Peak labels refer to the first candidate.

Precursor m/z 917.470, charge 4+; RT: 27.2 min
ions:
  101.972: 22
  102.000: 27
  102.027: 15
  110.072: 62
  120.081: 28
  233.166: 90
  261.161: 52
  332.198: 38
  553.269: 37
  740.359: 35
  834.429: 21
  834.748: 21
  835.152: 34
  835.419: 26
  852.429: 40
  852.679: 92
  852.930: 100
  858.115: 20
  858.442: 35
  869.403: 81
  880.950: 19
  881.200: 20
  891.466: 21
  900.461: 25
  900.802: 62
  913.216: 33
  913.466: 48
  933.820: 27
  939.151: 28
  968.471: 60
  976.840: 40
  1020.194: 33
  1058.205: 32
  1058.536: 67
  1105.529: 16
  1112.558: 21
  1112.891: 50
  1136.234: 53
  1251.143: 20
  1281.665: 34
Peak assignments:
y6+	740.359
y7+	869.403
y8+	968.471
y9+	1105.529
y9++	553.269
y22++	1251.143
y22+++	834.429
y23+++	858.115
y24+++	900.802
y25+++	939.151
y26+++	976.840
y28+++	1058.205
y29+++	1112.558
y30+++	1136.234
y30++++	852.429
b2+	261.161
b3+	332.198
b23++	1281.665
b24+++	900.461
y16-NH3++	858.442
a2+	233.166
prec-NH3++++	913.216
immonium H	110.072
immonium F	120.081
y30++++ isotope	852.679
y30++++ 2nd isotope	852.930
prec-NH3++++ isotope	913.466
y28+++ isotope	1058.536
y29+++ isotope	1112.891
Suggested sequence: FIAYDEIDKAPEEKERGITIATAHVEYETATR
Match probability: 90%
Molecular formula: C162H252N42O55 | Theoretical neutral mass: 3665.8213 Da | Explained intensity: 83% | Cleavages seen: 12 of 31 | Protein: Elongation factor Tu (tuf, Q727D5) | Residues: 44-75 | Measured neutral mass: 3665.851 Da | Order not fixed by the main ion series: F1-I2, D5-E6, P11-A23, Y27-R32

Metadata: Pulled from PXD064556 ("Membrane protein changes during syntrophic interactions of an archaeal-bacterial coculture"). The study covers Nitratidesulfovibrio vulgaris str. Hildenborough and Methanococcus maripaludis S2. Sample details: material: whole cells; medium: CCMA medium, anaerobic, 37 °C; time: stationary phase. The proteins were cleaved with trypsin. Fragment spectra were generated by HCD and measured on Orbitrap Exploris 480.